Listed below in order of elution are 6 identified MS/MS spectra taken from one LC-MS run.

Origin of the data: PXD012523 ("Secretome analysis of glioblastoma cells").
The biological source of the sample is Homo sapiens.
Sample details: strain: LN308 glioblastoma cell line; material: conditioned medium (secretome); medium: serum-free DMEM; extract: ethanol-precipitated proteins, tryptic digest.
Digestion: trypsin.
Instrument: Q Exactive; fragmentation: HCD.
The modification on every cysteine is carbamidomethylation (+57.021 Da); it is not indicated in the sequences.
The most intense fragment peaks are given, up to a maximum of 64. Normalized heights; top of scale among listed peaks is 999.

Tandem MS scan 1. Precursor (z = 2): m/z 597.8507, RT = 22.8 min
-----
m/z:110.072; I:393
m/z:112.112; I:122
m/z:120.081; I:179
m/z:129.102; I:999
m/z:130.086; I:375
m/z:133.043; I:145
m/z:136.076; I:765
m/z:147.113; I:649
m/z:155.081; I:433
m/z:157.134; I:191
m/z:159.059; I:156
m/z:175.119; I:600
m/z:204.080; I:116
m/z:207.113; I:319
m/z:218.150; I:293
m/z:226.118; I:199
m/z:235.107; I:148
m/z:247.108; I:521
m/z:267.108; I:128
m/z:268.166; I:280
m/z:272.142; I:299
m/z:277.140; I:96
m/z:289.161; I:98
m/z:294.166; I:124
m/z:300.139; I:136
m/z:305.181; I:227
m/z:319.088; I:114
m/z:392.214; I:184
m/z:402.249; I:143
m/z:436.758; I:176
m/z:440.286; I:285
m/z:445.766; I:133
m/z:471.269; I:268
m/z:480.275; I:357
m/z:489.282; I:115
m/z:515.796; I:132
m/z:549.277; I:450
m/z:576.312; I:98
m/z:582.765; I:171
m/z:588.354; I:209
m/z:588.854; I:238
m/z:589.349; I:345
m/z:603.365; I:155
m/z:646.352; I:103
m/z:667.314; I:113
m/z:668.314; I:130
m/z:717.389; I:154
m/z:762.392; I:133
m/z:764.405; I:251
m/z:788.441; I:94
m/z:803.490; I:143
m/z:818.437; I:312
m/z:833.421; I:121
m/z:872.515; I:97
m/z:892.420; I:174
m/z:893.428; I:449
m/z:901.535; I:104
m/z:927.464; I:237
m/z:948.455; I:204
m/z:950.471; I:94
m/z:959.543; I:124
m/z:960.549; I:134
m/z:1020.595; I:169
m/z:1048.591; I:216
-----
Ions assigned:
m/z 147.11: y1
m/z 218.15: y2
m/z 305.18: y3
m/z 392.21: y4
m/z 788.44: y8
m/z 901.54: y9
m/z 294.17: b2
m/z 603.37: b5
m/z 803.49: b7
m/z 402.25: b7^2+
m/z 445.77: b8^2+
m/z 489.28: b9^2+
m/z 1048.59: b10
m/z 129.10: y1-H2O
m/z 130.09: y1-NH3
m/z 277.14: b2-NH3
m/z 872.52: b8-H2O
m/z 436.76: b8-H2O^2+
m/z 959.54: b9-H2O
m/z 480.28: b9-H2O^2+
m/z 515.80: b10-H2O^2+
m/z 1020.60: a10
m/z 588.85: prec-H2O^2+
m/z 110.07: Imm-H
m/z 960.55: b9-H2O isotope
First choice: HRLPVSLSSAK
Reliability: almost certain
Could also be: none found
Mods: none | Elemental formula: C52H91N17O15 | Explained intensity: 39% | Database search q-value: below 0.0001

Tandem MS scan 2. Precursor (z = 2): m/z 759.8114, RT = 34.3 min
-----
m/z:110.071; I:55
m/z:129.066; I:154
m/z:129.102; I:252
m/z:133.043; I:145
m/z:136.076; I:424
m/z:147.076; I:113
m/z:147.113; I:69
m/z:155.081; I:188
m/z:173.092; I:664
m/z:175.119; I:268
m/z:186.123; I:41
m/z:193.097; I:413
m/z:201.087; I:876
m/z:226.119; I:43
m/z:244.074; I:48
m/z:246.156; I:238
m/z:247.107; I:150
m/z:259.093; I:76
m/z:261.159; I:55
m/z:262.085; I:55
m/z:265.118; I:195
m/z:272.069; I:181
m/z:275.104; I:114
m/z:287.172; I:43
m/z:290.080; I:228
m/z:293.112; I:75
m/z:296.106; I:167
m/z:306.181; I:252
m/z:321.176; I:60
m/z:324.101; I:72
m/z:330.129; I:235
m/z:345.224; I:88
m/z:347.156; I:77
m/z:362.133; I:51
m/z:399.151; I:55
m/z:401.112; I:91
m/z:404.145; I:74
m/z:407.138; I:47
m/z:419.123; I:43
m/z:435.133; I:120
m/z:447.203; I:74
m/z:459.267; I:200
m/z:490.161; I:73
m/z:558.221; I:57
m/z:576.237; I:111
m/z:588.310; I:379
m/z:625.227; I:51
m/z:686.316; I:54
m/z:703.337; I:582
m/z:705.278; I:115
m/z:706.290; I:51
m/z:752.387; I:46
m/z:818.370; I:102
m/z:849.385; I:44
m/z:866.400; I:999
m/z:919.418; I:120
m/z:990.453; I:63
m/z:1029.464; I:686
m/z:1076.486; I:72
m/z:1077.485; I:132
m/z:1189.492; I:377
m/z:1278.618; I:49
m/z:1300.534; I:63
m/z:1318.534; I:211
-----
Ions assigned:
m/z 175.12: y1
m/z 246.16: y2
m/z 345.22: y3
m/z 459.27: y4
m/z 588.31: y5
m/z 703.34: y6
m/z 866.40: y7
m/z 1029.46: y8
m/z 1189.49: y9
m/z 1318.53: y10
m/z 201.09: b2
m/z 330.13: b3
m/z 490.16: b4
m/z 686.32: y6-NH3
m/z 1300.53: y10-H2O
m/z 173.09: a2
m/z 259.09: int. EE
m/z 262.09: int. EC-CO
m/z 272.07: int. EC-H2O
m/z 290.08: int. EC
m/z 296.11: int. CY-CO
m/z 324.10: int. CY
m/z 401.11: int. EEC-H2O
m/z 419.12: int. EEC
m/z 133.04: Imm-C(cam)
m/z 136.08: Imm-Y
First choice: AEECYYDENVAR
Reliability: almost certain
Could also be: none found
Mods: only the fixed ones | Elemental formula: C63H91N17O25S | Explained intensity: 66% | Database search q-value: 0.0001

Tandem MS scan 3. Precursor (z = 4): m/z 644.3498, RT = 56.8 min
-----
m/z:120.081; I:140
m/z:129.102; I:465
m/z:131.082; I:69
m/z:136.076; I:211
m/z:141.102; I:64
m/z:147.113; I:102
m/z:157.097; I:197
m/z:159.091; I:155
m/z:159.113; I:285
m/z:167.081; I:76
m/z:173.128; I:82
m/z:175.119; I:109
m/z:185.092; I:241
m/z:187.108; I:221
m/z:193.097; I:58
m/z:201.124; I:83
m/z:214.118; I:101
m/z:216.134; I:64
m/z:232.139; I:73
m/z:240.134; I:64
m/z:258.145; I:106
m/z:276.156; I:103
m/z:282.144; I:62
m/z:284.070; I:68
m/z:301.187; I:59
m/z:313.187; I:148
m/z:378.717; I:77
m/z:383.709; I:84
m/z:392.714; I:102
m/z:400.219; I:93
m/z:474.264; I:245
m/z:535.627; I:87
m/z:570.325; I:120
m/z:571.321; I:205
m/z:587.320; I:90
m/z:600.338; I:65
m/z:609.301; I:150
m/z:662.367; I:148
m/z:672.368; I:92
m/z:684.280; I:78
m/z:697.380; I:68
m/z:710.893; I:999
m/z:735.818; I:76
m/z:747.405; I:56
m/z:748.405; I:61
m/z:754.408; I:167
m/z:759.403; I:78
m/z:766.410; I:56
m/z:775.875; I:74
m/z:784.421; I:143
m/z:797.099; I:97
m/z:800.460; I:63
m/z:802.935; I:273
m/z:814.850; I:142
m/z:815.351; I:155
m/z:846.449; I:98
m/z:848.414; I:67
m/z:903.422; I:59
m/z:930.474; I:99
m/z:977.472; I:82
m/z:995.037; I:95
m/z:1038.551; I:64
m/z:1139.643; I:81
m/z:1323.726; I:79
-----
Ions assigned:
m/z 175.12: y1
m/z 474.26: y4
m/z 571.32: y5
m/z 672.37: y6
m/z 800.46: y7
m/z 1139.64: y10
m/z 570.33: y10^2+
m/z 1323.73: y12
m/z 662.37: y12^2+
m/z 710.89: y13^2+
m/z 754.41: y14^2+
m/z 802.94: y15^2+
m/z 535.63: y15^3+
m/z 846.45: y16^2+
m/z 995.04: y19^2+
m/z 1038.55: y20^2+
m/z 187.11: b2
m/z 159.11: a2
m/z 157.10: int. SP-CO
m/z 167.08: int. SP-H2O
m/z 173.13: int. SL-CO
m/z 185.09: int. SP
m/z 201.12: int. SL
m/z 216.13: int. SK
m/z 240.13: int. EK-H2O
m/z 258.15: int. EK
m/z 282.14: int. PSP
m/z 313.19: int. PSK
m/z 400.22: int. SPSK
First choice: VSPSKSPSLSPSPPSPLEKTPLGER
Reliability: almost certain
Could also be: none found
Mods: none | Elemental formula: C113H188N30O38 | Explained intensity: 56% | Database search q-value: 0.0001

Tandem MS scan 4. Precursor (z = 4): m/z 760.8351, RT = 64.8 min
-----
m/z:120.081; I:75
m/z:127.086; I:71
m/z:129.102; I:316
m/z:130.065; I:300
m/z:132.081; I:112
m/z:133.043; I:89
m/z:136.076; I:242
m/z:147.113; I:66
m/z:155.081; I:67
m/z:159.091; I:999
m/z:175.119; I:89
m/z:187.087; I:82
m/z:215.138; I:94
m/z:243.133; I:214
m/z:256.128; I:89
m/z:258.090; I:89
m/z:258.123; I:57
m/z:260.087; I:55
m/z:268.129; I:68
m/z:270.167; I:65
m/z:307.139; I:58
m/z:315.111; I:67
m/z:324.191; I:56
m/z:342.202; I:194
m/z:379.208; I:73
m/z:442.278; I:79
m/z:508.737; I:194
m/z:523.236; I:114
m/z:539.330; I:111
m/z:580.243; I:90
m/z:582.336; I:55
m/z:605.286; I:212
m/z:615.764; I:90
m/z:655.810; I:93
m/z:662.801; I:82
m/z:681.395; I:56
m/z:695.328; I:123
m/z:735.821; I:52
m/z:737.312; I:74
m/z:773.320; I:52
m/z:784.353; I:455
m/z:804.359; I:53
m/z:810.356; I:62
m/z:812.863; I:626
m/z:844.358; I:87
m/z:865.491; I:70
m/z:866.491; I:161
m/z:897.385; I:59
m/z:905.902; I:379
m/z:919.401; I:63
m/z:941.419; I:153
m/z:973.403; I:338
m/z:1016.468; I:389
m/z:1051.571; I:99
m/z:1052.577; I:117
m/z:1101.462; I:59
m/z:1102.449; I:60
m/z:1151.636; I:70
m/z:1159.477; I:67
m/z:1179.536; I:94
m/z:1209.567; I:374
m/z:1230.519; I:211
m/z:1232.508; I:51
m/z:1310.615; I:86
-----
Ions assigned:
m/z 175.12: y1
m/z 379.21: y3
m/z 695.33: y6
m/z 810.36: y7
m/z 1209.57: y11
m/z 605.29: y11^2+
m/z 1310.62: y12
m/z 655.81: y12^2+
m/z 735.82: y13^2+
m/z 784.35: y14^2+
m/z 523.24: y14^3+
m/z 812.86: y15^2+
m/z 905.90: y16^2+
m/z 941.42: y17^2+
m/z 773.32: b8
m/z 844.36: b9
m/z 973.40: b10
m/z 1159.48: b11
m/z 580.24: b11^2+
m/z 1230.52: b12
m/z 615.76: b12^2+
m/z 737.31: b14^2+
m/z 897.39: y16-NH3^2+
m/z 127.09: int. GP-CO
m/z 155.08: int. GP
m/z 258.09: int. PC
m/z 258.12: int. WA
m/z 315.11: int. GPC
m/z 120.08: Imm-F
m/z 133.04: Imm-C(cam)
m/z 159.09: Imm-W
First choice: KGGPGSECAEWAWGPCTPSSKDCGVGFR
Reliability: almost certain
Could also be: none found
Mods: only the fixed ones | Elemental formula: C129H190N38O42S3 | Explained intensity: 59% | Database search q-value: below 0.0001

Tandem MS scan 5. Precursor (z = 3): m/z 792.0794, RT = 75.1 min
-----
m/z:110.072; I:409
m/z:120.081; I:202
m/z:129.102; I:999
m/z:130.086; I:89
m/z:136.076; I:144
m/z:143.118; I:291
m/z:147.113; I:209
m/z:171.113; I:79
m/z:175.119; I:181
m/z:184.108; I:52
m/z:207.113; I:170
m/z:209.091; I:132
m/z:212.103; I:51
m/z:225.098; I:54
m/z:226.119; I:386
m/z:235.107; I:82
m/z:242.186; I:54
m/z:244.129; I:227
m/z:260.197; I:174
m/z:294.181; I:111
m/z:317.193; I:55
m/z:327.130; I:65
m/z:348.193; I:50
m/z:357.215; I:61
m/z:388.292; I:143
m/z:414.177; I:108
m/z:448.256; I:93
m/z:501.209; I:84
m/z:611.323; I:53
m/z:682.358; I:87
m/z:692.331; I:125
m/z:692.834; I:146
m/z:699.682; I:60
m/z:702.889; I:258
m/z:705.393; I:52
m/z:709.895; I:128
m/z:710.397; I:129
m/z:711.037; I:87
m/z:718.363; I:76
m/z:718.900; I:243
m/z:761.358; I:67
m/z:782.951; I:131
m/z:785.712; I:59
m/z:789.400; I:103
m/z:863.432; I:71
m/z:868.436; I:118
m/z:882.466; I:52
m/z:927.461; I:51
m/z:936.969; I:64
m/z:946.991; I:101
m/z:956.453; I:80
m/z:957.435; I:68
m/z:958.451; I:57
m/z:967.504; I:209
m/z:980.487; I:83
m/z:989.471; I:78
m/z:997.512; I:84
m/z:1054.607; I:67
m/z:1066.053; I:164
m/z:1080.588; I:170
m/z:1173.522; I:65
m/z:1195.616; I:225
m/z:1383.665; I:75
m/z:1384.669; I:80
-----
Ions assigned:
m/z 147.11: y1
m/z 294.18: y2
m/z 1054.61: y9
m/z 1066.05: y18^2+
m/z 711.04: y18^3+
m/z 244.13: b2
m/z 129.10: y1-H2O
m/z 130.09: y1-NH3
m/z 226.12: b2-H2O
m/z 327.13: int. PDN
m/z 357.22: int. KDL
m/z 110.07: Imm-H
m/z 120.08: Imm-F
First choice: DKPDNFQLFQSPHGKDLLFK
Reliability: highly likely
Could also be: none found
Mods: none | Elemental formula: C110H164N28O31 | Explained intensity: 36% | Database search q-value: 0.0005

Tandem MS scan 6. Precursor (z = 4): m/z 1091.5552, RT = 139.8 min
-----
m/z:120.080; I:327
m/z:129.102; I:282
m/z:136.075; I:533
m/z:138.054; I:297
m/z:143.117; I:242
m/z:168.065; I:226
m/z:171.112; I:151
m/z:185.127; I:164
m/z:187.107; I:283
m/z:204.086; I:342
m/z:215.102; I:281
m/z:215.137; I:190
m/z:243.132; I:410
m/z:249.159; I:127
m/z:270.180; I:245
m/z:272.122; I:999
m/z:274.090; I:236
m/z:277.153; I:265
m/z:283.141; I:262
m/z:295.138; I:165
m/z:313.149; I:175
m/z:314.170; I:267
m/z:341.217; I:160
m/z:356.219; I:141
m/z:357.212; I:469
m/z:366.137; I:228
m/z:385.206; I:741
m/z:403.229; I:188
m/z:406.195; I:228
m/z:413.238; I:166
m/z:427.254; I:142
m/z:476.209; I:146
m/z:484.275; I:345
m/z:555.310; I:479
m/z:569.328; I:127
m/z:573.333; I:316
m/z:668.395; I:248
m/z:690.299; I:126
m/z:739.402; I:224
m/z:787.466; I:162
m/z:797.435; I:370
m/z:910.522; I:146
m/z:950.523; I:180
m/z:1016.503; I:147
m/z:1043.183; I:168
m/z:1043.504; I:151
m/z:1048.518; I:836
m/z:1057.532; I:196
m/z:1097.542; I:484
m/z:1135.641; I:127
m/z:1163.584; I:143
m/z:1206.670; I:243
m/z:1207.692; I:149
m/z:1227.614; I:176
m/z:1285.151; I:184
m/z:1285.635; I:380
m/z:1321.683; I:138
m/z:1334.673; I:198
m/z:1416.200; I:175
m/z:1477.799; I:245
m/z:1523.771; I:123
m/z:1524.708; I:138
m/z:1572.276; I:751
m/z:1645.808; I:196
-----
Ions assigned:
m/z 403.23: y4
m/z 573.33: y6
m/z 787.47: y8
m/z 950.52: y9
m/z 1135.64: y11
m/z 1206.67: y12
m/z 1477.80: y15
m/z 739.40: y15^2+
m/z 1163.58: y22^2+
m/z 1227.61: y23^2+
m/z 1285.15: y24^2+
m/z 1334.67: y25^2+
m/z 1416.20: y26^2+
m/z 1572.28: y29^2+
m/z 1048.52: y29^3+
m/z 1645.81: y30^2+
m/z 1097.54: y30^3+
m/z 215.10: b2
m/z 272.12: b3
m/z 385.21: b4
m/z 484.28: b5
m/z 555.31: b6
m/z 668.40: b7
m/z 797.44: b8
m/z 910.52: b9
m/z 129.10: y1-H2O
m/z 187.11: a2
m/z 357.21: a4
m/z 143.12: int. GI-CO
m/z 171.11: int. GI
m/z 185.13: int. AL
m/z 215.14: int. TI
m/z 243.13: int. LE
m/z 249.16: int. IY-CO
m/z 270.18: int. VGI
m/z 277.15: int. IY
m/z 295.14: int. PSQ-H2O
m/z 313.15: int. PSQ
m/z 314.17: int. ALE
m/z 341.22: int. GIVA
m/z 356.22: int. LEI
m/z 406.20: int. EIY
m/z 413.24: int. VALE
m/z 427.25: int. ALEI
m/z 476.21: int. PSQY
m/z 120.08: Imm-F
m/z 136.08: Imm-Y
First choice: DVGIVALEIYFPSQYVDQAELEKYDGVDAGKYTIGLGQAK
Reliability: almost certain
Could also be: none found
Mods: none | Elemental formula: C199H304N46O64 | Explained intensity: 80% | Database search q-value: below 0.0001